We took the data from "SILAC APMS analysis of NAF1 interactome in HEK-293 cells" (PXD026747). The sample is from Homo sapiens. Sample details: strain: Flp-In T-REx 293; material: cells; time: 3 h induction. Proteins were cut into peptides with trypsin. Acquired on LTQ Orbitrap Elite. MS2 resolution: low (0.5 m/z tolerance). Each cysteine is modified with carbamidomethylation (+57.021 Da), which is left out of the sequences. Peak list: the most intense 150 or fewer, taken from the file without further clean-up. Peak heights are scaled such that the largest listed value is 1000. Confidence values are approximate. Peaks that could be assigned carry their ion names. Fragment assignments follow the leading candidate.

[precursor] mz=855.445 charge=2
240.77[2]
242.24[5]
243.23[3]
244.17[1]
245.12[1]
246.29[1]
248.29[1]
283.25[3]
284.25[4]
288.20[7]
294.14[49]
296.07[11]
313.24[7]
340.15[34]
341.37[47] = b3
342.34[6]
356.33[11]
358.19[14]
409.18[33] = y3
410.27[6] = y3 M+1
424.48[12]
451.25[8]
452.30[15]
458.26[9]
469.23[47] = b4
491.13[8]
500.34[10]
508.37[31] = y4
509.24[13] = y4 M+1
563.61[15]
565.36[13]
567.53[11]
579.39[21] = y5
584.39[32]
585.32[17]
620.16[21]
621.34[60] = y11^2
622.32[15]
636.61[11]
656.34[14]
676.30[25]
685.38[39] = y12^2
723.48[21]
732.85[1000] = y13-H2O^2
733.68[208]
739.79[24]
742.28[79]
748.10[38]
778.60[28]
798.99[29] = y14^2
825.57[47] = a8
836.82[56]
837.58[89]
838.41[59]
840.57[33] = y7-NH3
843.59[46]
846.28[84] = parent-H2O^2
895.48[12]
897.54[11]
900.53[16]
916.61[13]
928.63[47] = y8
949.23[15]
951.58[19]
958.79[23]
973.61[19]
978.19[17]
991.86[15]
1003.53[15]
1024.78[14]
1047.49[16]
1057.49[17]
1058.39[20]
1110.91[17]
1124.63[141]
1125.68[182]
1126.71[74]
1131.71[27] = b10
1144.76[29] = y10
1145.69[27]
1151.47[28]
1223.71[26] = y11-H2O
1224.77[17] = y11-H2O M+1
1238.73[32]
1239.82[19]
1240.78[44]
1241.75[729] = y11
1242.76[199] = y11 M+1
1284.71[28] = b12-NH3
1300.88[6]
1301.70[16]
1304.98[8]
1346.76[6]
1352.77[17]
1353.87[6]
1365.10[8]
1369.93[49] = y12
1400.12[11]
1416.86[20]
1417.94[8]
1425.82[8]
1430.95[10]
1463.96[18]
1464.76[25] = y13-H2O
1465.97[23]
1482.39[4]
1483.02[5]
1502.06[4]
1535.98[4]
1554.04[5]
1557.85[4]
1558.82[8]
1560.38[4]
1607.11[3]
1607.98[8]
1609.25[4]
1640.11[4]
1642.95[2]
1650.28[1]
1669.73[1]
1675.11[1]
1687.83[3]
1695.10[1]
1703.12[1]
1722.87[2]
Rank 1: LNIQPSEADYAVDIR[+6.0201], very strong
Intensity explained: 56%
Backbone bonds with an ion: 8 of 14
From protein: UDP-glucose:glycoprotein glucosyltransferase 1 (UGGT1, Q9NYU2)
Measured neutral mass: 1708.875 Da
Order not fixed by the main ion series: N2-I3, S6-E7, A8-Y10, D13-R15